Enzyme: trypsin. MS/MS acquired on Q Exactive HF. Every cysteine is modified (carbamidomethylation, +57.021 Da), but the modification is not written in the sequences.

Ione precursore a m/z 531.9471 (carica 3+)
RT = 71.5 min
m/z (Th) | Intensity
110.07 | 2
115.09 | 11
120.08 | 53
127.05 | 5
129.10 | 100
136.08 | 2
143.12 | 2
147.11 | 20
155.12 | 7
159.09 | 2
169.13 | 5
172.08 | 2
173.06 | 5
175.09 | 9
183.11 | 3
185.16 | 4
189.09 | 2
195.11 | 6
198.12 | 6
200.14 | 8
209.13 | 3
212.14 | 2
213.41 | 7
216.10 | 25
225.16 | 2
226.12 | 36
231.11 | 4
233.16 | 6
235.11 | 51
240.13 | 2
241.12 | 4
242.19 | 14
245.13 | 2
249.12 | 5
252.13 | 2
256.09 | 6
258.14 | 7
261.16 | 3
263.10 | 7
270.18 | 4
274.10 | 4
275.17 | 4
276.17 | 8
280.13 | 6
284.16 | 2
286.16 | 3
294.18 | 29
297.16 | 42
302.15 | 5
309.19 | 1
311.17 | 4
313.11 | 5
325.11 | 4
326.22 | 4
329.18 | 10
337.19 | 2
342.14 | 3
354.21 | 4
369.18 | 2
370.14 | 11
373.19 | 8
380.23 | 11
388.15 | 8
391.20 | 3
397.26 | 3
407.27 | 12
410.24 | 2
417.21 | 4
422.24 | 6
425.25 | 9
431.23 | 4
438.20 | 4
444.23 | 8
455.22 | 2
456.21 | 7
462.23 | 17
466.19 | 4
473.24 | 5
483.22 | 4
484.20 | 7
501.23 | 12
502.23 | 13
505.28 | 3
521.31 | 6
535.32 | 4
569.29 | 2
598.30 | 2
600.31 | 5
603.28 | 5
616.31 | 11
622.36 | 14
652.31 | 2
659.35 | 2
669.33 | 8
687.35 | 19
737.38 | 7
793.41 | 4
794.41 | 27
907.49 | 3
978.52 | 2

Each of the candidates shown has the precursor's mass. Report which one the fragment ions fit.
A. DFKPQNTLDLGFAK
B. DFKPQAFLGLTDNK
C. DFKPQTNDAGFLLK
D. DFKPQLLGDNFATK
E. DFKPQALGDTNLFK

Option: E; peptide: DFKPQALGDTNLFK. Series b and y, matched ions: 8 for A, 8 for B, 5 for C, 5 for D and 14 for E.

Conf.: 99%
Marked peaks: 147.11 -> y1, 294.18 -> y2, 407.27 -> y3, 521.31 -> y4, 261.16 -> y4 2+, 622.36 -> y5, 737.38 -> y6, 794.41 -> y7, 907.49 -> y8, 978.52 -> y9, 263.10 -> b2, 391.20 -> b3, 616.31 -> b5, 687.35 -> b6, 129.10 -> y1-H2O, 276.17 -> y2-H2O, 373.19 -> b3-H2O, 598.30 -> b5-H2O, 669.33 -> b6-H2O, 235.11 -> a2, 659.35 -> a6, 256.09 -> int. GDT-H2O, 274.10 -> int. GDT, 297.16 -> int. PQA, 311.17 -> int. TNL-H2O, 329.18 -> int. TNL, 354.21 -> int. KPQ, 388.15 -> int. GDTN, 410.24 -> int. PQAL, 425.25 -> int. KPQA, 120.08 -> immonium F